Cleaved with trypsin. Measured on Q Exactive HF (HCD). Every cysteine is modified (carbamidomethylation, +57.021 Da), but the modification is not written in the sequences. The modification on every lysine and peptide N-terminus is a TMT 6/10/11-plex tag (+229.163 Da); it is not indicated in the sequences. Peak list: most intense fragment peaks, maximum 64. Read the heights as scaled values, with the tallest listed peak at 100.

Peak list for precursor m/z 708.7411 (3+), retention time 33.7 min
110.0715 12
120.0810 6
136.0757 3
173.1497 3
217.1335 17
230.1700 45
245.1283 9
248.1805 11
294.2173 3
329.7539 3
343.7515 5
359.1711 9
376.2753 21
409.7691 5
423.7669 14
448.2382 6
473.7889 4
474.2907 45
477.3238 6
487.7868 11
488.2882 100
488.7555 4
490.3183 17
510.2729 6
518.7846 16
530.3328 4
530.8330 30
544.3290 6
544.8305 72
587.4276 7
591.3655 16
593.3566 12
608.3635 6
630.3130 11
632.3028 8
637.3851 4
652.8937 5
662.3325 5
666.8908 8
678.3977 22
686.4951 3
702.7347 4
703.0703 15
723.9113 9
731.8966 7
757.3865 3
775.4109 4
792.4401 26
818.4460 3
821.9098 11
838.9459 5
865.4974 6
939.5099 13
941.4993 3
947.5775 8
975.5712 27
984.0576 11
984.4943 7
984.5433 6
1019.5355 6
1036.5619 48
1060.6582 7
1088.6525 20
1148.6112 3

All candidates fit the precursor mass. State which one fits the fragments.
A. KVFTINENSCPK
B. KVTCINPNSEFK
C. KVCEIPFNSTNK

KVCEIPFNSTNK, candidate C. Matched ions (b and y): 5 for A, 9 for B and 20 for C.

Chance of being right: 99%
Labelled peaks: 376.2753 [y1+]; 490.3183 [y2+]; 591.3655 [y3+]; 678.3977 [y4+]; 792.4401 [y5+]; 939.5099 [y6+]; 1036.5619 [y7+]; 518.7846 [y7++]; 587.4276 [b1+]; 294.2173 [b1++]; 686.4951 [b2+]; 343.7515 [b2++]; 423.7669 [b3++]; 975.5712 [b4+]; 488.2882 [b4++]; 1088.6525 [b5+]; 544.8305 [b5++]; 593.3566 [b6++]; 666.8908 [b7++]; 723.9113 [b8++]; 775.4109 [y5-NH3+]; 1019.5355 [y7-NH3+]; 510.2729 [y7-NH3++]; 947.5775 [a4+]; 1060.6582 [a5+]; 702.7347 [p-H2O+++]; 703.0703 [p-NH3+++]; 217.1335 [int PF-CO]; 245.1283 [int PF]; 359.1711 [int PFN]; 120.0810 [immonium F]; 230.1700 [tag ion]